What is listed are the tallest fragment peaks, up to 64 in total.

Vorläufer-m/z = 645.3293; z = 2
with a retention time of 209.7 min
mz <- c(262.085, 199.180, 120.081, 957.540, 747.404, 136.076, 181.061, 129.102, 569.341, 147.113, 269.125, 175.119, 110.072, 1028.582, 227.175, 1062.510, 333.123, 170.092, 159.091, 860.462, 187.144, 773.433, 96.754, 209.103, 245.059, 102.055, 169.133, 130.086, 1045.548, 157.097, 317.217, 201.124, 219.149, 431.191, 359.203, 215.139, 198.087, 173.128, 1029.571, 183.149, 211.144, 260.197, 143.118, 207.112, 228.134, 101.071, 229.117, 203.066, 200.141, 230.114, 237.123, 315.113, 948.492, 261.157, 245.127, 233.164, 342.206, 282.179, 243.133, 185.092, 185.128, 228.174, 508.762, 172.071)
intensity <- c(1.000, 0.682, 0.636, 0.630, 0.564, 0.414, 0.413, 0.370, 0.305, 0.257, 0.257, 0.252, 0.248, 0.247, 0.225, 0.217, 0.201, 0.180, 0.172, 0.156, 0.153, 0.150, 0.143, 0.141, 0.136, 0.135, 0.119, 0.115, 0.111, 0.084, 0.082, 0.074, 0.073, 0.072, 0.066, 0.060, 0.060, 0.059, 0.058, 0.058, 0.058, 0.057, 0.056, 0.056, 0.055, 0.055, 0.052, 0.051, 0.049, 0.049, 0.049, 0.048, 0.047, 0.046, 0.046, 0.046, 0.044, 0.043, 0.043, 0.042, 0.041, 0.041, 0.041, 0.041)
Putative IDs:
* NM(ox)APIPFADGLK, very strong
Modified residues: oxidation on M2
Molecular formula: C58H92N14O17S
Precursor mass error: -3.5 ppm
Matched intensity: 45%
Backbone bonds with an ion: 6 of 11
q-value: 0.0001
From protein: Rac1 protein (TRIADDRAFT_49573, B3RJ81)
Position in protein: 133-144
Observed mass: 1288.644 Da
Annotation:
ion	m/z
imm F	120.081
y1-H2O+	129.102
y1-NH3+	130.086
y1+	147.113
b2-CH4SO+	198.087
b2-NH3+	245.059
y2+	260.197
b2+	262.085
b3-CH4SO+	269.125
internal API	282.179
b3-H2O+	315.113
y3+	317.217
b3+	333.123
internal PFAD	431.191
y7+	747.404
y9+	957.540
y10+	1028.582

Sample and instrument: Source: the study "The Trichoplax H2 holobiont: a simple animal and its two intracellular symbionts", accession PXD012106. This sample is of Trichoplax sp. H2 origin. Conditions of this sample: material: whole animals. The proteins were cleaved with trypsin. Instrument: Q Exactive (fragmentation by HCD).